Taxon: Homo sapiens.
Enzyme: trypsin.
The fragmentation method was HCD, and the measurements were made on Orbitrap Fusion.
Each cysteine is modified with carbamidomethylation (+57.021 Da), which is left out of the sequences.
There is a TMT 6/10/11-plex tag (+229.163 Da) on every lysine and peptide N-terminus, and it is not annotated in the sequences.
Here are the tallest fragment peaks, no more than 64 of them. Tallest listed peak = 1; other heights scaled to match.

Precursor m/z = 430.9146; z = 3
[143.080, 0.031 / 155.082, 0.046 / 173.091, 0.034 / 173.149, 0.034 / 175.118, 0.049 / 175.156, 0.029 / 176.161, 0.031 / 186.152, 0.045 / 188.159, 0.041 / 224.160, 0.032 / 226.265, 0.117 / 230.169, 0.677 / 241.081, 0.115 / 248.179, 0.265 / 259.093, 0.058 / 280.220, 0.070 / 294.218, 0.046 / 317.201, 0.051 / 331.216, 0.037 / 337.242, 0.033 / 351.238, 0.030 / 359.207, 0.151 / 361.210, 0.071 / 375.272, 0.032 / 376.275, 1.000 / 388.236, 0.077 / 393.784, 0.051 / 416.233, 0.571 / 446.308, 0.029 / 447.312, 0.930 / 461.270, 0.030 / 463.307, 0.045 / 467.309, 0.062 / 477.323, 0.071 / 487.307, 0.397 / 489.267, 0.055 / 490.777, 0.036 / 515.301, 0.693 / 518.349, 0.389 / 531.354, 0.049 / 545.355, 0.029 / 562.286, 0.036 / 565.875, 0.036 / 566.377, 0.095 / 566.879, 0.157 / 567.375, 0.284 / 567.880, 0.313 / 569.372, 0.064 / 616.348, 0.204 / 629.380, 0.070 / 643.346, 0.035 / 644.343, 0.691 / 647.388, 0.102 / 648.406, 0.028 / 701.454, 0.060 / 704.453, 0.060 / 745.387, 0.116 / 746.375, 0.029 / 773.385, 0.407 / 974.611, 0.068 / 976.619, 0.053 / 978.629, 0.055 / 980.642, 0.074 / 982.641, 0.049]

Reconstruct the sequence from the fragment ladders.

The 3+ precursor ion, m/z 430.9146, has neutral mass 1289.722 Da.

Beginning at water plus a proton (19.018), read the y ions from the C-terminus:
y1 376.275: +357.257 = K(+229.16)
y2 447.312: +71.037 = A
y3 518.349: +71.037 = A
y4 647.388: +129.039 = E
End of the y ladder to MH+: 643.34 = residues left unassigned

Stepping through the b ions from the N-terminus, beginning from a proton (1.007):
b? 416.233: +415.226 = a gap, perhaps W, or A + D, or E + G, after taking off the terminal +229.16
b? 515.301: +99.068 = V
b? 644.343: +129.042 = E
b? 773.385: +129.042 = E
(MH+ - H2O) less the final b ion: 499.33 = residues left unassigned

Together the steps give [415.226 Da]VEEAAK, with each open stretch written as its mass.

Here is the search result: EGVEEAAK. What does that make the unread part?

The gap of 415.226 is [TMT6plex]-EG, calculated 415.227.
The peptide's calculated mass is 1289.723 Da.

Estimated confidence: 99%
Matched peaks: 376.275 y1, 447.312 y2, 224.160 y2²⁺, 518.349 y3, 647.388 y4, 416.233 b2, 515.301 b3, 644.343 b4, 773.385 b5, 629.380 y4-H2O, 331.216 a1, 388.236 a2, 487.307 a3, 616.348 a4, 745.387 a5, 143.080 internal AA, 241.081 internal EE-H2O, 259.093 internal EE, 230.169 intact tag